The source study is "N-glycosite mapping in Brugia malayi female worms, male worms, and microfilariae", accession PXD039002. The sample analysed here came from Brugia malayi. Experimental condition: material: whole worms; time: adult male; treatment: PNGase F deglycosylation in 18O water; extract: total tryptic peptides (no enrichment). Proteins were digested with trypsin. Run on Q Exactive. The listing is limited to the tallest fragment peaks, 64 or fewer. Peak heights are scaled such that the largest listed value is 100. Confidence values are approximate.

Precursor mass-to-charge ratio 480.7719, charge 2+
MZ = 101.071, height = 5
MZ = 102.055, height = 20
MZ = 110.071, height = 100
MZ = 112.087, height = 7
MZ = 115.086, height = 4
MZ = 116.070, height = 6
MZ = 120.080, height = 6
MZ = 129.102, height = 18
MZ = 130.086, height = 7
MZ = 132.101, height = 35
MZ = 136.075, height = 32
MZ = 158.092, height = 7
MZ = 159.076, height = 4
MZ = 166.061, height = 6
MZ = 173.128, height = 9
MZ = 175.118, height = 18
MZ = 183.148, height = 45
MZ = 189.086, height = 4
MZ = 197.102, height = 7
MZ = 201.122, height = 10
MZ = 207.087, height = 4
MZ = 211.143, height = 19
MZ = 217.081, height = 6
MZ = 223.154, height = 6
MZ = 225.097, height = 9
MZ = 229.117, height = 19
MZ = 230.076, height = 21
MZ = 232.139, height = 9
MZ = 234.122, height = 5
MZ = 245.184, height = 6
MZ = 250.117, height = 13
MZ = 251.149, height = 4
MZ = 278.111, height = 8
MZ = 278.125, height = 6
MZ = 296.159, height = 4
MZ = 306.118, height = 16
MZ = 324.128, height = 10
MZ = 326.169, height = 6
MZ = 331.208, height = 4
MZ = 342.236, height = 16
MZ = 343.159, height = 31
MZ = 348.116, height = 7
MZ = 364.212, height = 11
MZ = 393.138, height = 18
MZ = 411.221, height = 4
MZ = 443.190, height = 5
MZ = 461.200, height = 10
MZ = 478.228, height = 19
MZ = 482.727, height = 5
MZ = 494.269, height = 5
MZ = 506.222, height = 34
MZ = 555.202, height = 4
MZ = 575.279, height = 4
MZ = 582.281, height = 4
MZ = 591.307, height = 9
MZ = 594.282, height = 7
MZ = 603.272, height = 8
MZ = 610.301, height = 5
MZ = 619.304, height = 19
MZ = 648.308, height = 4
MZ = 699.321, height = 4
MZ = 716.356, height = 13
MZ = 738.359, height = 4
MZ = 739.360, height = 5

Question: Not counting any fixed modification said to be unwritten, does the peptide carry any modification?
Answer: None.

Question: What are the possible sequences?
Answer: IDNYIPIL (confidence 99%)

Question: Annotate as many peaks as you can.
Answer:
- y1, 132.10
- y2, 245.18
- y3, 342.24
- b2, 229.12
- b3, 343.16
- b4, 506.22
- b5, 619.30
- b6, 716.36
- a2, 201.12
- a4, 478.23
- a5, 591.31
- int(DNY), 393.14
- imm(Y), 136.08